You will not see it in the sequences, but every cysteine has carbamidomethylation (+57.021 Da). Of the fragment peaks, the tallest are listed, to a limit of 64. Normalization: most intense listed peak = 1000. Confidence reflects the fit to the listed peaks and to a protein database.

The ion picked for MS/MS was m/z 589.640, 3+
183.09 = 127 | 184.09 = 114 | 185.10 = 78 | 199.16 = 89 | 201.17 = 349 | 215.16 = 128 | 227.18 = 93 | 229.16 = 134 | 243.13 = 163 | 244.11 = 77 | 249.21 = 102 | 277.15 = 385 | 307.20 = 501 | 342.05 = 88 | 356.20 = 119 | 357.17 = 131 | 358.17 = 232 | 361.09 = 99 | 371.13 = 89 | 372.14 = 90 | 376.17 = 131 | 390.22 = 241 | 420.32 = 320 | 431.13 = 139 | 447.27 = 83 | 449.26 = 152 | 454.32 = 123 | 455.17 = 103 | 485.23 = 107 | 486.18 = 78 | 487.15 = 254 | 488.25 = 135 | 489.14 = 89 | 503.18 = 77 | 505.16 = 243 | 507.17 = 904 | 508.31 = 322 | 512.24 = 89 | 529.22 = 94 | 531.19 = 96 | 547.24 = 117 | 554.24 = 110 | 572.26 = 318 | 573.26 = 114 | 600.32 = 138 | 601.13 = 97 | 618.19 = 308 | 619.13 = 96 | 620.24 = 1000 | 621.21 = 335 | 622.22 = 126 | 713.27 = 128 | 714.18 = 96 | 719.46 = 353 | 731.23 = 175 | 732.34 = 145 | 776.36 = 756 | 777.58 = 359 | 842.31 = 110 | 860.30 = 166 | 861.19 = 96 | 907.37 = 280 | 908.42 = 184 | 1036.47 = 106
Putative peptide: EVFELLEMGVLSLCK - 99%
Chemical formula: C79H131N17O24S2
Calculated monoisotopic mass: 1765.8994 Da
Backbone bonds with an ion: 12 of 14
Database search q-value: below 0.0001
From protein: Protein CMSS1 (CMSS1, Q9BQ75)
Residues: 256-270
Organism: Homo sapiens
Measured neutral mass: 1765.898 Da
Fragment annotation:
183.09 = 127 (?) | 184.09 = 114 (?) | 185.10 = 78 (?) | 199.16 = 89 (?) | 201.17 = 349 (a2) | 215.16 = 128 (?) | 227.18 = 93 (?) | 229.16 = 134 (b2) | 243.13 = 163 (?) | 244.11 = 77 (?) | 249.21 = 102 (?) | 277.15 = 385 (?) | 307.20 = 501 (y2) | 342.05 = 88 (?) | 356.20 = 119 (?) | 357.17 = 131 (?) | 358.17 = 232 (?) | 361.09 = 99 (?) | 371.13 = 89 (?) | 372.14 = 90 (?) | 376.17 = 131 (b3) | 390.22 = 241 (?) | 420.32 = 320 (y3) | 431.13 = 139 (b7^2) | 447.27 = 83 (?) | 449.26 = 152 (?) | 454.32 = 123 (y8^2) | 455.17 = 103 (?) | 485.23 = 107 (?) | 486.18 = 78 (?) | 487.15 = 254 (b4-H2O or b8-H2O^2) | 488.25 = 135 (?) | 489.14 = 89 (?) | 503.18 = 77 (?) | 505.16 = 243 (b4) | 507.17 = 904 (y4) | 508.31 = 322 (y4 isotope) | 512.24 = 89 (?) | 529.22 = 94 (?) | 531.19 = 96 (?) | 547.24 = 117 (?) | 554.24 = 110 (?) | 572.26 = 318 (?) | 573.26 = 114 (?) | 600.32 = 138 (?) | 601.13 = 97 (?) | 618.19 = 308 (b5) | 619.13 = 96 (b5 isotope) | 620.24 = 1000 (y5) | 621.21 = 335 (y5 isotope) | 622.22 = 126 (?) | 713.27 = 128 (b6-H2O) | 714.18 = 96 (?) | 719.46 = 353 (y6) | 731.23 = 175 (?) | 732.34 = 145 (?) | 776.36 = 756 (y7) | 777.58 = 359 (?) | 842.31 = 110 (b7-H2O) | 860.30 = 166 (b7) | 861.19 = 96 (b7 isotope) | 907.37 = 280 (y8) | 908.42 = 184 (y8 isotope) | 1036.47 = 106 (y9)

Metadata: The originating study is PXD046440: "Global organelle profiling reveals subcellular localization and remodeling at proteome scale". Species listed for the study: Homo sapiens and Human coronavirus OC43. Sample details: strain: HEK293; material: cells. Digestion was done with trypsin. The spectra come from Orbitrap Fusion Lumos, and fragmentation was by HCD. Low-resolution MS/MS; allow 0.5 m/z on fragment masses.